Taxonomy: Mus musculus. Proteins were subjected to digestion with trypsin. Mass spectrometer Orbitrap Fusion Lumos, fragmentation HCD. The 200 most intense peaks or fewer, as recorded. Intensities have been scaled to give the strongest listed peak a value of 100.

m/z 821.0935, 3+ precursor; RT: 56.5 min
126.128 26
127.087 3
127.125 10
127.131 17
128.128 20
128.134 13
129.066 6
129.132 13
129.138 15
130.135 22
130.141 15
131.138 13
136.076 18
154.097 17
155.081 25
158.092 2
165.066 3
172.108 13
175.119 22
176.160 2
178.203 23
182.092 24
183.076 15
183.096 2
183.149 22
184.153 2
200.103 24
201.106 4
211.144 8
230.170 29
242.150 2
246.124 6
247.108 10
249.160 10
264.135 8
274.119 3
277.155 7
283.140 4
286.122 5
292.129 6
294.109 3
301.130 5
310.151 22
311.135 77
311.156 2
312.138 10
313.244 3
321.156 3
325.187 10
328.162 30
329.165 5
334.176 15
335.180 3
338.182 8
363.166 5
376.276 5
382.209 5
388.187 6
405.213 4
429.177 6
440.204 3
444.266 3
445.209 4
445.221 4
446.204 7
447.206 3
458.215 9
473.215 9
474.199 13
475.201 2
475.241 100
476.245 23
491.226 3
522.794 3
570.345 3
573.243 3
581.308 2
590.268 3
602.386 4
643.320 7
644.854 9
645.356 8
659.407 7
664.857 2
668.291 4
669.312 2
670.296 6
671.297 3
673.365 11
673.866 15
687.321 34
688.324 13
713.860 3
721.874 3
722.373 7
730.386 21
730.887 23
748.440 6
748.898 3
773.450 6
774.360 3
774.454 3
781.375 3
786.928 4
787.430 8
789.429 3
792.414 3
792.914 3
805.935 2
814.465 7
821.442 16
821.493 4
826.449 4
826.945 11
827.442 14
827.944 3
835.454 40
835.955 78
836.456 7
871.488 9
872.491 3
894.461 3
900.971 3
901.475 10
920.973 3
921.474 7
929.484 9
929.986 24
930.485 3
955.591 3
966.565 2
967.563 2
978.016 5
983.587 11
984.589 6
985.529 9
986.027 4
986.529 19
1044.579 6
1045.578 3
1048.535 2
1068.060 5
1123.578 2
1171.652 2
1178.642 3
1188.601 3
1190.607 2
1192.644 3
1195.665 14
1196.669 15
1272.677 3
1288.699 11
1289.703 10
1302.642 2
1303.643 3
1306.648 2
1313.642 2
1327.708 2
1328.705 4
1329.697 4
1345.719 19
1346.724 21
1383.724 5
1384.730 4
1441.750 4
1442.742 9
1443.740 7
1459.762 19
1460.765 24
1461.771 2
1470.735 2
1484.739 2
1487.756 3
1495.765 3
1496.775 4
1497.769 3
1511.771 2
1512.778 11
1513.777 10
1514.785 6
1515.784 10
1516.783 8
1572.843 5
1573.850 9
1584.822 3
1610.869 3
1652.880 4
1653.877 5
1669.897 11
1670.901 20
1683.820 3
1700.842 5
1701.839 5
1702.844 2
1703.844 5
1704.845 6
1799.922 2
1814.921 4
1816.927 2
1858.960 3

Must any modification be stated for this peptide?
Yes, specifically a TMT 6/10/11-plex tag on K14.

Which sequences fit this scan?
QAQYLGMPINGPFK(tmt)PDHYR
P(correct): 99%

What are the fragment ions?
  126.128 tag reporter
  127.087 int(GP-28)
  127.125 tag reporter
  127.131 tag reporter
  128.128 tag reporter
  128.134 tag reporter
  129.132 tag reporter
  129.138 tag reporter
  130.135 tag reporter
  130.141 tag reporter
  131.138 tag reporter
  136.076 immonium Y
  155.081 int(GP)
  158.092 y(1)-17
  172.108 a(2)
  175.119 y(1)
  182.092 b(2)-18
  183.076 b(2)-17
  183.096 b(2)-18 isotope
  183.149 int(PI-28)
  184.153 int(PI-28) isotope
  200.103 b(2)
  201.106 b(2) isotope
  211.144 int(PI)
  230.170 whole tag
  249.160 int(YL-28)
  264.135 int(QY-28)
  277.155 int(YL)
  286.122 int(GMP)
  292.129 int(QY)
  301.130 int(HY)
  310.151 b(3)-18
  311.135 b(3)-17
  311.156 b(3)-18 isotope
  312.138 b(3)-17 isotope
  321.156 y(2)-17
  325.187 int(PIN)
  328.162 b(3)
  329.165 b(3) isotope
  334.176 int(YLG)
  335.180 int(YLG) isotope
  338.182 y(2)
  363.166 int(AQY)
  382.209 int(PING)
  405.213 int(QYL)
  458.215 y(3)-17
  473.215 b(4)-18
  474.199 b(4)-17
  475.201 b(4)-17 isotope
  475.241 y(3)
  476.245 y(3) isotope
  491.226 b(4)
  522.794 y(6)(2+)
  570.345 int(K(tmt)PD)
  573.243 y(4)-17
  590.268 y(4)
  602.386 int(PFK(tmt))
  643.320 b(6)-18
  644.854 y(8)(2+)
  645.356 y(8)(2+) isotope
  659.407 int(GPFK(tmt))
  664.857 y(9)-17(2+)
  669.312 y(5)-18
  670.296 y(5)-17
  671.297 y(5)-17 isotope
  673.365 y(9)(2+)
  673.866 y(9)(2+) isotope
  687.321 y(5)
  688.324 y(5) isotope
  721.874 y(10)-17(2+)
  730.386 y(10)(2+)
  730.887 y(10)(2+) isotope
  774.360 b(7)-18
  786.928 y(11)(2+)
  787.430 y(11)(2+) isotope
  814.465 int(PFK(tmt)PD)
  826.449 y(12)-18(2+)
  826.945 y(12)-17(2+)
  827.442 y(12)-17(2+) isotope
  827.944 y(12)-17(2+) 2nd isotope
  835.454 y(12)(2+)
  835.955 y(12)(2+) isotope
  836.456 y(12)(2+) 2nd isotope
  900.971 y(13)(2+)
  920.973 y(14)-17(2+)
  929.484 y(14)(2+)
  1044.579 y(6)
  1045.578 y(6) isotope
  1288.699 y(8)
  1289.703 y(8) isotope
  1327.708 y(9)-18
  1328.705 y(9)-17
  1329.697 y(9)-17 isotope
  1345.719 y(9)
  1346.724 y(9) isotope
  1441.750 y(10)-18
  1442.742 y(10)-17
  1443.740 y(10)-17 isotope
  1459.762 y(10)
  1460.765 y(10) isotope
  1461.771 y(10) 2nd isotope
  1572.843 y(11)
  1652.880 y(12)-17
  1653.877 y(12)-17 isotope
  1669.897 y(12)
  1670.901 y(12) isotope

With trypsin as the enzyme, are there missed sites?
Zero.

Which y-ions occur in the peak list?
y1, y2, y3, y4, y5, y6, y8, y9, y10, y11, y12, y13 and y14.